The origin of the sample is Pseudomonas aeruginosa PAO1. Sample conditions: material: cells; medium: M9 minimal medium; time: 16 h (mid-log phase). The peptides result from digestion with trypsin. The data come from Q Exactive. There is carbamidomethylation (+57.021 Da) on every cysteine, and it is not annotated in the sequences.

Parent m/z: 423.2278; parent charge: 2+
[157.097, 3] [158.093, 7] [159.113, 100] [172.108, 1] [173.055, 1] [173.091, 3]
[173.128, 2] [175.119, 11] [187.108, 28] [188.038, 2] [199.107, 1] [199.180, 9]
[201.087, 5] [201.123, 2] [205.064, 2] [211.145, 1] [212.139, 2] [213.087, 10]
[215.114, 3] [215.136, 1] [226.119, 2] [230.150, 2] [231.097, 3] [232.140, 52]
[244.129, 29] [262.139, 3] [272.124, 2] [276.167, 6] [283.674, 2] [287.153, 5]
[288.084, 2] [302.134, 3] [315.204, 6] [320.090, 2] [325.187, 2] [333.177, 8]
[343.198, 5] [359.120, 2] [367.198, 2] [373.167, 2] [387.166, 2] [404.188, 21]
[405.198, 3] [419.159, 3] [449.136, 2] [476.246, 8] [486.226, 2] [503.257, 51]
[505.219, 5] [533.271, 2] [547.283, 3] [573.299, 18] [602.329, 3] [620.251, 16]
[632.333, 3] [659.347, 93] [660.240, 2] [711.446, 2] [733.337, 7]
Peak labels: 175.119 (y1 +R), 232.140 (y2 +G), 404.188 (y4 +GD), 503.257 (y5 +V), 602.329 (y6 +V), 659.347 (y7 +G), 187.108 (b2 +SV), 244.129 (b3 +G), 343.198 (b4 +V), 158.093 (y1-NH3), 215.114 (y2-NH3), 387.166 (y4-NH3), 486.226 (y5-NH3), 226.119 (b3-H2O), 325.187 (b4-H2O), 159.113 (a2), 315.204 (a4), 157.097 (int VG), 173.055 (int GD), 272.124 (int VGD)
Candidate peptides:
* SVGVVGDGR, probability 99%
Formula: C34H60N12O13
Calculated mass: 844.4403 Da
Error: +0.9 ppm
Bonds covered: 6 of 8
Order not shown by the fragments: S1-V2, G6-D7